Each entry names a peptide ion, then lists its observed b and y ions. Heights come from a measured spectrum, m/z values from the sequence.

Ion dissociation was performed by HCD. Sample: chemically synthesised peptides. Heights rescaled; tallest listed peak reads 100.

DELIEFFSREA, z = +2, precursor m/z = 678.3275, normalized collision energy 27
219.10	3	y_2
245.08	76	b_2
358.16	100	b_3
375.20	8	y_3
462.23	21	y_4
471.24	22	b_4
499.75	2	y_8++
556.29	4	y_9++
569.28	1	b_9++
600.29	9	b_5
609.30	29	y_5
747.36	4	b_6
756.37	47	y_6
885.41	97	y_7
894.42	2	b_7
998.49	36	y_8
1111.58	9	y_9
1137.56	8	b_9

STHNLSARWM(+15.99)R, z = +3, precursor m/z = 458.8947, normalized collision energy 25
175.12	3	y_1
189.09	17	b_2
326.15	10	b_3
411.71	9	y_6++
434.23	2	b_8++
440.19	3	b_4
468.25	19	y_7++
508.23	2	y_3
525.27	79	y_8++
553.27	3	b_5
593.80	100	y_9++
644.32	3	y_10++

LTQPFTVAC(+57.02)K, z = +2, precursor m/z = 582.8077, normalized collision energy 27
147.11	2	y_1
215.14	11	b_2
307.14	5	y_2
343.20	5	b_3
363.19	3	y_6++
378.18	13	y_3
411.71	9	y_7++
475.74	8	y_8++
477.25	6	y_4
526.27	3	y_9++
578.30	7	y_5
725.37	5	y_6
822.42	100	y_7
950.48	9	y_8
1051.52	3	y_9

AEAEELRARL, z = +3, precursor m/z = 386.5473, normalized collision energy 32
132.10	1	y_1
201.09	23	b_2
258.17	7	y_4++
288.20	1	y_2
314.72	17	y_5++
359.24	5	y_3
379.24	11	y_6++
443.76	13	y_7++
479.28	100	y_8++
543.80	31	y_9++

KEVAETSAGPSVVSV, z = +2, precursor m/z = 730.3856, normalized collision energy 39
118.09	23	y_1
205.12	100	y_2
258.14	11	b_2
304.19	7	y_3
357.21	19	b_3
408.71	2	b_8++
428.25	14	b_4
437.22	4	b_9++
485.75	2	b_10++
557.29	25	b_5
587.34	1	y_6
628.33	2	b_13++
658.34	14	b_6
745.37	17	b_7
816.41	36	b_8
873.43	46	b_9
970.48	1	b_10
1057.52	17	b_11
1156.58	9	b_12

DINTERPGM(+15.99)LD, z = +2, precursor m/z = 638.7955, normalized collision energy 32
134.04	5	y_1
229.12	48	b_2
247.13	19	y_2
343.16	16	b_3
444.21	8	b_4
515.73	19	b_9++
548.24	33	y_5
704.34	32	y_6
729.35	36	b_6
833.38	39	y_7
883.43	7	b_8
934.43	58	y_8
1030.46	36	b_9
1048.47	100	y_9